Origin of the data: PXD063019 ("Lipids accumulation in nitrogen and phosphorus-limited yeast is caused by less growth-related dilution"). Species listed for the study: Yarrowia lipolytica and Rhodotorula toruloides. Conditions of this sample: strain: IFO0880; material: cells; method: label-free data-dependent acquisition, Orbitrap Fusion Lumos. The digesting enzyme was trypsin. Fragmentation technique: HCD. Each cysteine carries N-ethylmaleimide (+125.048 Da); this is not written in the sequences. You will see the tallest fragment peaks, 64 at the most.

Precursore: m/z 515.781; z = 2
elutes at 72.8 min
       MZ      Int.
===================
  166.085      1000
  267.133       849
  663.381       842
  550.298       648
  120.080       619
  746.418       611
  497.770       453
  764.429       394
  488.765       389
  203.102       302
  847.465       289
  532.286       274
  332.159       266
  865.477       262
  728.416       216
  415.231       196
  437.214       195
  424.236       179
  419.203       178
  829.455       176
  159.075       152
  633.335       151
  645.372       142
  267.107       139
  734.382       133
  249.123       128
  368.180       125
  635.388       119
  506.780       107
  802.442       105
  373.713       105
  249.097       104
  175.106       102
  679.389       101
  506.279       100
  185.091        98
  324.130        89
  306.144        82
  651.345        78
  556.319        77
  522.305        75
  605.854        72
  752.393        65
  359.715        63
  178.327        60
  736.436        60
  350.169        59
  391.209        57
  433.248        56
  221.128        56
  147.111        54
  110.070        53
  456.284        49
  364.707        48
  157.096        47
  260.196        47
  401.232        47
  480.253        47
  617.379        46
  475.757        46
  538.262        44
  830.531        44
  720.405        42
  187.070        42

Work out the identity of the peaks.
110.070  immonium H
120.080  immonium F
166.085  y1
175.106  internal TT-CO
185.091  internal TT-H2O
203.102  internal TT
249.097  b2-H2O
249.123  y2-H2O
267.107  b2
267.133  y2
324.130  b3
350.169  y3-H2O
368.180  y3
373.713  b7-H2O++
419.203  b4-H2O
424.236  b8-H2O++
437.214  b4
506.780  precursor-H2O++
522.305  a5
532.286  b5-H2O
550.298  b5
635.388  a6
645.372  b6-H2O
663.381  b6
736.436  a7
746.418  b7-H2O
764.429  b7
847.465  b8-H2O
865.477  b8

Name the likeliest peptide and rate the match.
* EHGLLITTF (0.99)